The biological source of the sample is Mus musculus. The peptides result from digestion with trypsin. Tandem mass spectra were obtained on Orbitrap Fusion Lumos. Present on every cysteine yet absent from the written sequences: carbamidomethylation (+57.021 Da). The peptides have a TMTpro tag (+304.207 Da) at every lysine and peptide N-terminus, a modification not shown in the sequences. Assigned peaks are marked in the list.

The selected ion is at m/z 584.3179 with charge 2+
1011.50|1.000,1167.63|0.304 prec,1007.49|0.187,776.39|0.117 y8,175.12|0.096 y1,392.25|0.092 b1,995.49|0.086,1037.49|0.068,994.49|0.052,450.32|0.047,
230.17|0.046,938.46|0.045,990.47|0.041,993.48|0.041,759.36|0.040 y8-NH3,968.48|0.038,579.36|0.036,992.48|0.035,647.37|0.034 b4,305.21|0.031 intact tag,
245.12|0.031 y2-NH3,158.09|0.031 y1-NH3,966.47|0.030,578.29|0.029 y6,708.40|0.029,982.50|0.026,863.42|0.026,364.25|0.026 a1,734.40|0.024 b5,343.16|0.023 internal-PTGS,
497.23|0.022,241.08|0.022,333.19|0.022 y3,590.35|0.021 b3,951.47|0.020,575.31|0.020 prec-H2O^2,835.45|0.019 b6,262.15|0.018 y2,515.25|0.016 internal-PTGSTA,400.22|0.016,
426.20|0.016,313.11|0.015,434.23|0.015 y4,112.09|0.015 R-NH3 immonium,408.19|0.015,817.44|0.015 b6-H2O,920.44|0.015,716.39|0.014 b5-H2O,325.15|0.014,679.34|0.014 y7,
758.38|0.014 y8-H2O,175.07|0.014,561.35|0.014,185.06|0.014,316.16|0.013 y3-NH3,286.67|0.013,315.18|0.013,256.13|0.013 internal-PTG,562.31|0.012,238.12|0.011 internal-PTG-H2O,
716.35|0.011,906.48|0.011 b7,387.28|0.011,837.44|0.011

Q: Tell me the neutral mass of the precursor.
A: Neutral mass = 2 × (m/z − 1.00728) = 1166.621 Da.

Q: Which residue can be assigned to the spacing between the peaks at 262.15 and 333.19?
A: For a gap of 71.04, the match is alanine (A), with residue mass 71.04.

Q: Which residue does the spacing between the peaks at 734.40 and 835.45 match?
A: For a gap of 101.05, the match is threonine (T), with residue mass 101.05.

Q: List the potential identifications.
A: SPTGSTASR (prob. 0.99)

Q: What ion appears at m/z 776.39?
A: For m/z 776.39, the assignment is y8: the last 8 residues (PTGSTASR), charge 1+.

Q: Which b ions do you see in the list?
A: b1, b3, b4, b5, b6 and b7.

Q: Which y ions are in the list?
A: y1, y2, y3, y4, y6, y7 and y8.

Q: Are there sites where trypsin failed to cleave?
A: Count: 0.